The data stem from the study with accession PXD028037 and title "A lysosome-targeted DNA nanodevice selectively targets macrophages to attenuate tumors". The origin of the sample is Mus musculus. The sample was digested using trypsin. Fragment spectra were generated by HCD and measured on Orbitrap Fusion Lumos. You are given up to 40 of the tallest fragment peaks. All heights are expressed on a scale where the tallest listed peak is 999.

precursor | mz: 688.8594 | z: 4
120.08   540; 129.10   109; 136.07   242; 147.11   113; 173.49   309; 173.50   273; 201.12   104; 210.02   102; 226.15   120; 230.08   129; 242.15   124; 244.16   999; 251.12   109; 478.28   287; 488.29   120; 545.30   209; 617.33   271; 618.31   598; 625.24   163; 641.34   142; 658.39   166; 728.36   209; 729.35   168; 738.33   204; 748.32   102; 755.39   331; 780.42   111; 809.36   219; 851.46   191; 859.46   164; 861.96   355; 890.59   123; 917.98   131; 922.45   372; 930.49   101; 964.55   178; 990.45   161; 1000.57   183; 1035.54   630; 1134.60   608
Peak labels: 488.29 = y4+, 545.30 = y5+ +G, 658.39 = y6+ +I, 1000.57 = y9+ +TLQ, 861.96 = y16++, 478.28 = b5+, 641.34 = b6+ +Y, 755.39 = b7+ +N, 120.08 = immonium F, 136.07 = immonium Y
Peptide call: HGVAIYNFQGSEAQHLTLQIGDVVR (fairly confident, 90%)
Molecular formula: C122H190N36O37 | Calculated monoisotopic mass: 2751.4093 Da | Explained intensity: 26% | Protein's organism: Mus musculus | Neutral mass: 2751.408 Da | Order not shown by the fragments: H1-I5, F8-Q9, G10-L16, T17-Q19, D22-R25